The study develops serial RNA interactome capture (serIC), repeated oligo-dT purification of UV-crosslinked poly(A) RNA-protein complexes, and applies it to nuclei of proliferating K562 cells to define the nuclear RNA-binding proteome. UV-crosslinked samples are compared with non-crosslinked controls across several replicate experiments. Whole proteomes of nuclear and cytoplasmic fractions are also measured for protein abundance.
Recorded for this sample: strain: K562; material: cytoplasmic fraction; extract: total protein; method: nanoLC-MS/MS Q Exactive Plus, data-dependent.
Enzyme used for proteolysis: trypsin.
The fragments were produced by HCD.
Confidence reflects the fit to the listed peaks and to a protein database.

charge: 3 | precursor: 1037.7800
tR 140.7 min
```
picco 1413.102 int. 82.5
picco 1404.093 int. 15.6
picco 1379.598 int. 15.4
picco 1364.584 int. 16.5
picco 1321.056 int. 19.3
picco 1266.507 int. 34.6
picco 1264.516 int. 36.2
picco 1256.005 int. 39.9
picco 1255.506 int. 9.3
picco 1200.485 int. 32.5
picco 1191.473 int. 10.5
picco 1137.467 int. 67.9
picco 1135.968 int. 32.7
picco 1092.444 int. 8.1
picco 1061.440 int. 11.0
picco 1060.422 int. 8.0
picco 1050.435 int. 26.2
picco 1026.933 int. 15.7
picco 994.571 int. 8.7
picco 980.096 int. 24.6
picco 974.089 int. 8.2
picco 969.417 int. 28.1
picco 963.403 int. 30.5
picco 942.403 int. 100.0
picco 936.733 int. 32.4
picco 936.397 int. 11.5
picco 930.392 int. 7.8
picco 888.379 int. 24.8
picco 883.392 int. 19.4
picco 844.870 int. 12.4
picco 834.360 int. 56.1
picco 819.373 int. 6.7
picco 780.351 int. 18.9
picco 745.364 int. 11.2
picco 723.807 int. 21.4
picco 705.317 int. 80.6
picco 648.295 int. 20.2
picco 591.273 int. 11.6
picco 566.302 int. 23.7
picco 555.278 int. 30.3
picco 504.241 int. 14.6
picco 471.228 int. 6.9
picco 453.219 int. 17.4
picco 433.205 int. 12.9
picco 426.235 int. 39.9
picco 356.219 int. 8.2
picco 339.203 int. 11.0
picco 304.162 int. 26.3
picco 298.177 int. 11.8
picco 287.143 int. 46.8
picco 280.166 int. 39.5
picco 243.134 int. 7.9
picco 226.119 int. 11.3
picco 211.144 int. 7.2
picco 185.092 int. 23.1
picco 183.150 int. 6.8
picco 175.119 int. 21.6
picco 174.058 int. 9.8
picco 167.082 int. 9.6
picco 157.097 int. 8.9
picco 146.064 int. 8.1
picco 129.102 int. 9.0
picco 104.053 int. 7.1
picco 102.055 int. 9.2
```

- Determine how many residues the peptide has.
  Residue count: 28.

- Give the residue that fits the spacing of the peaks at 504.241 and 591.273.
  The observed gap, 87.032, agrees with the residue mass of serine (S), 87.032.

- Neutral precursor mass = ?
  Applying (m/z − 1.00728) × 3 yields 3110.318 Da.

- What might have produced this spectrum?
  [Acetyl]-MLPSLQESMDGDEKELESSEEGGSAEER (0.99)

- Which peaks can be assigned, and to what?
  y1	175.119
y2	304.162
y3	433.205
y4	504.241
y5	591.273
y6	648.295
y7	705.317
y8	834.360
y9	963.403
y10	1050.435
y11	1137.467
y12	1266.507
y13	1379.598
y16 2+	883.392
y18 2+	969.417
y19 2+	1026.933
y20 2+	1092.444
y21 2+	1135.968
y22 2+	1200.485
y23 2+	1264.516
y24 2+	1321.056
y25 2+	1364.584
y26 2+	1413.102
y26 3+	942.403
y27 3+	980.096
b1	174.058
b2	287.143
b4	471.228
y22-H2O 2+	1191.473
y23-H2O 2+	1255.506
y23-NH3 2+	1256.005
y26-H2O 2+	1404.093
b4-H2O	453.219
b5-H2O	566.302
a1	146.064
internal PS-CO	157.097
internal PS-H2O	167.082
internal LP-CO	183.150
internal PS	185.092
internal LP	211.144
internal EL	243.134
internal LPS-H2O	280.166
internal LPS	298.177
internal PSLQ	426.235
internal PSLQE	555.278
imm(E)	102.055
imm(M)	104.053